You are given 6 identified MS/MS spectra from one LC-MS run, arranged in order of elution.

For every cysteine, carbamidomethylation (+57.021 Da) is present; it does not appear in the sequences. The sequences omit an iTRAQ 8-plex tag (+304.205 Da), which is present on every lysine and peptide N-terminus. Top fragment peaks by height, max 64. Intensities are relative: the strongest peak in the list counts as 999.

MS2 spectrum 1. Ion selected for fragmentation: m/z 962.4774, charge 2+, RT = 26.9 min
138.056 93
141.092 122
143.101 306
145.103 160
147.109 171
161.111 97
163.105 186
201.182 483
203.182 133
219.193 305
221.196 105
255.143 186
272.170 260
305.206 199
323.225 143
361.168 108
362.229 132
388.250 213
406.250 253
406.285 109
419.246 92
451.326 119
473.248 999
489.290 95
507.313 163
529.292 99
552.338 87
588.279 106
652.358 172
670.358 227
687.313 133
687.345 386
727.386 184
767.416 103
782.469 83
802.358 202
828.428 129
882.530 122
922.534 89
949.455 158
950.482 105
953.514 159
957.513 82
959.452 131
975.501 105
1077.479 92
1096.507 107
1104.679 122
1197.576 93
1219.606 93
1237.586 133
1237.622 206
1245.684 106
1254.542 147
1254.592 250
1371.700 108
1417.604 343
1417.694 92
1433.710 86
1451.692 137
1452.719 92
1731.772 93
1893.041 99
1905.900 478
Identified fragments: y2 (272.170); y4 (473.248); y5 (588.279); y6 (687.345); y7 (802.358); y8 (949.455); y9 (1096.507); y10 (1197.576); y11 (1254.592); b2 (507.313); b3 (670.358); b4 (727.386); b5 (828.428); b6 (975.501); b8 (1237.622); b10 (1451.692); y2-NH3 (255.143); b2-H2O (489.290); b3-H2O (652.358); b6-H2O (957.513); b8-H2O (1219.606); b10-H2O (1433.710)
Proposed sequence: TTYGTFFDVDSNPR 99%
Formula: C79[13C]7H126N21[15N]O28
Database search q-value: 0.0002
Source protein: Uncharacterized protein (Ahy_A07g033223, A0A445C8N2)
Position in protein: 494-507
Order taken from the database: T1-T2, S11-N12, P13-R14

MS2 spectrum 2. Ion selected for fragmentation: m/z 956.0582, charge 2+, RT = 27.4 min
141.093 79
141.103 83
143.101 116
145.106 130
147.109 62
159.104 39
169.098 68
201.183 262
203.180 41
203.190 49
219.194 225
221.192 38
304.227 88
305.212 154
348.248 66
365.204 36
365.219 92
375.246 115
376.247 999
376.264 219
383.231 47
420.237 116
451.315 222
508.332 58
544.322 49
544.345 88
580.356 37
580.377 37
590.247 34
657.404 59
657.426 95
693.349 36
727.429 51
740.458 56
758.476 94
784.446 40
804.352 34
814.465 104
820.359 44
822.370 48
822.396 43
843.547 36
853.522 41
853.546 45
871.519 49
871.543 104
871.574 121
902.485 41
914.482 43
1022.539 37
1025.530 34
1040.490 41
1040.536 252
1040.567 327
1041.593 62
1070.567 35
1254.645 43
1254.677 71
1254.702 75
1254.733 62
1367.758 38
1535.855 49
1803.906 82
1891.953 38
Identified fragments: y1 (451.315); y2 (580.356); y3 (727.429); y4 (814.465); y6 (1040.567); y8 (1254.677); y9 (1367.758); y11 (1535.855); b1 (376.247); b3 (544.345); b4 (657.426); b5 (758.476); b6 (871.543); y6-H2O (1022.539); b5-H2O (740.458); b6-H2O (853.546); a1 (348.248); internal PA-CO (141.103); internal PA (169.098); internal PESFE (590.247); intact tag (305.212)
Proposed sequence: APAITLPESFEK 99%
Formula: C74[13C]14H143N19[15N]2O25
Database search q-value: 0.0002
Order taken from the database: P2-A3, P7-E8

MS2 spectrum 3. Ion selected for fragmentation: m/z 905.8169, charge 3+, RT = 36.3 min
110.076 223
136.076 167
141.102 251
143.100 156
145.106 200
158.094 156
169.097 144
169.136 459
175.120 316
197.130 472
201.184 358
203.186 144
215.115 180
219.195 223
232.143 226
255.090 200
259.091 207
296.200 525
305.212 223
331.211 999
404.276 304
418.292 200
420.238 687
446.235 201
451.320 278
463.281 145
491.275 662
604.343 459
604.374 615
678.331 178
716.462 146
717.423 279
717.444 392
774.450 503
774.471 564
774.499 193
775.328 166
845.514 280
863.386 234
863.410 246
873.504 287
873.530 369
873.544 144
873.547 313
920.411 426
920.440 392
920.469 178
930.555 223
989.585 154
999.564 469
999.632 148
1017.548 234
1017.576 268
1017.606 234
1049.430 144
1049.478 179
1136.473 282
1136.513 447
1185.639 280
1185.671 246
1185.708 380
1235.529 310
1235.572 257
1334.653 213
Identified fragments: y1 (175.120); y2 (232.143); y3 (331.211); y4 (446.235); y6 (678.331); y8 (863.410); y9 (920.440); y10 (1049.478); y11 (1136.513); y12 (1235.572); y13 (1334.653); b1 (420.238); b2 (491.275); b4 (717.444); b5 (774.471); b6 (873.530); b7 (930.555); b8 (1017.576); b10 (1185.671); y1-NH3 (158.094); y2-NH3 (215.115); y7-NH3 (775.328); b8-H2O (999.564); a2 (463.281); internal PA-CO (141.102); internal PA (169.097); internal PV (197.130); internal PVV (296.200); intact tag (305.212)
Proposed sequence: DAILGVGSPAPVVVSEGANTMDVGR 99%
Formula: C109[13C]7H195N32[15N]O39S
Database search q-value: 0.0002
Order taken from the database: P9-A10, P11-V12, A18-N19, T20-M21

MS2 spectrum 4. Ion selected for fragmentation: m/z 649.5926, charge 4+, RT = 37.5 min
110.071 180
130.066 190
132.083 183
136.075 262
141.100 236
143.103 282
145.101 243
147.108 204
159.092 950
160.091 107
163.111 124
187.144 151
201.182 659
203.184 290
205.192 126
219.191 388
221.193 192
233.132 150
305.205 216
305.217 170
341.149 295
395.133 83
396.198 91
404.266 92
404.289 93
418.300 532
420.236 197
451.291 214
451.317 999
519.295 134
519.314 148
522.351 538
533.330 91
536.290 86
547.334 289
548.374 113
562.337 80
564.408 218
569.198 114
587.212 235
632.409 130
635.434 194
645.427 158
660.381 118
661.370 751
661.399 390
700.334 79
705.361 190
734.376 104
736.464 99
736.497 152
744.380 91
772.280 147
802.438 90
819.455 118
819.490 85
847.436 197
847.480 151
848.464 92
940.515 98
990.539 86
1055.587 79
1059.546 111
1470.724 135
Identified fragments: y1 (451.317); y2 (522.351); y3 (635.434); y4 (736.497); b1 (418.300); b2 (547.334); b3 (661.370); internal PAGDMD (587.212); imm W (159.092)
Proposed sequence: IENWPAGDMDANLQTIAK 90%
Formula: C100[13C]14H183N29[15N]2O35S
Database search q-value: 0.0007
Order taken from the database: W4-Q14

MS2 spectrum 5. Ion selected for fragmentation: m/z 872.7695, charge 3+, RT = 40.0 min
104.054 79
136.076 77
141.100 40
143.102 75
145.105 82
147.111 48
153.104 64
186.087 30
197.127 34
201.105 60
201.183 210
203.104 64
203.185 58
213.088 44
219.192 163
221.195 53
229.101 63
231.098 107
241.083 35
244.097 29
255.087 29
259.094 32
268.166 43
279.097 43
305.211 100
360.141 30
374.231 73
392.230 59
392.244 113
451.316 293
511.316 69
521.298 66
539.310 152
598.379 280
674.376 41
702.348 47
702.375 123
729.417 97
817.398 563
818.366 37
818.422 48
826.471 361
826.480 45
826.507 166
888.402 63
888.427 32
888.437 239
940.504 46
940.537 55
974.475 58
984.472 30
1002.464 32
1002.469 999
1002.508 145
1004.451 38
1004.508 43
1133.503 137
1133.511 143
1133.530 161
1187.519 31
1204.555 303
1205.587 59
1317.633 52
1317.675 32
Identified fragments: y1 (451.316); y2 (598.379); y3 (729.417); y4 (826.480); y5 (940.537); b1 (392.244); b2 (539.310); b3 (702.375); b4 (817.398); b5 (888.437); b6 (1002.469); b7 (1133.530); b8 (1204.555); b9 (1317.633); b2-H2O (521.298); b6-H2O (984.472); b8-NH3 (1187.519); a2 (511.316); a3 (674.376); internal AN (186.087); internal PM-CO (201.105); internal TE-H2O (213.088); internal PM (229.101); internal TE (231.098); internal EE (259.094); internal YD (279.097); internal TEE (360.141); imm M (104.054); imm Y (136.076); intact tag (305.211)
Proposed sequence: SFYDANMALTEENPMFK 99%
Formula: C103[13C]14H178N26[15N]2O35S2
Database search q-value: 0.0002
Order taken from the database: T10-E12

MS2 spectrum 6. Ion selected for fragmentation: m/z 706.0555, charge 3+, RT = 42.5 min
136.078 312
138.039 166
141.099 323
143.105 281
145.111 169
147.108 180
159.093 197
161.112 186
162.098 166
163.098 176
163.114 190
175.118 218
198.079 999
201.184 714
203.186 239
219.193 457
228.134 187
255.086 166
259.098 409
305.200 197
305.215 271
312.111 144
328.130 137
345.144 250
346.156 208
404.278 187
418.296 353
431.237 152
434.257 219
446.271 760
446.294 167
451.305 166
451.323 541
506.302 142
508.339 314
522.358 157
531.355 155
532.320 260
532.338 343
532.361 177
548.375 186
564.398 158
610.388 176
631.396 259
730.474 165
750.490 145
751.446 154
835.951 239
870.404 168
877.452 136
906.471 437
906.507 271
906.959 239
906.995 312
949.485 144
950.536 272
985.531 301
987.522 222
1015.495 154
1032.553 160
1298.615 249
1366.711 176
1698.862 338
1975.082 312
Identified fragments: y1 (175.118); y4 (446.271); y14 (1698.862); b1 (418.296); b2 (532.338); b4 (730.474); b11^2 (835.951); y8-NH3 (1015.495); y10-NH3 (1298.615); imm W (159.093)
Proposed sequence: LNVVAPWREWDITGR 90%
Formula: C90[13C]7H150N27[15N]O25
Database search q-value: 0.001
Order taken from the database: A5-D11, I12-G14

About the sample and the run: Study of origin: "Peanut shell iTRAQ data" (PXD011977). Sampled organism(s): Arachis hypogaea. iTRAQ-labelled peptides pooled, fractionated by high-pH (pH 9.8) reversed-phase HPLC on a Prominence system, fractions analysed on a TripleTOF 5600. Recorded for this sample: run type: fraction series; material: shell; extract: high-pH reversed-phase peptide fraction; itraq channels: mixed treatment conditions. Proteolytic enzyme: trypsin. MS used: TripleTOF 5600.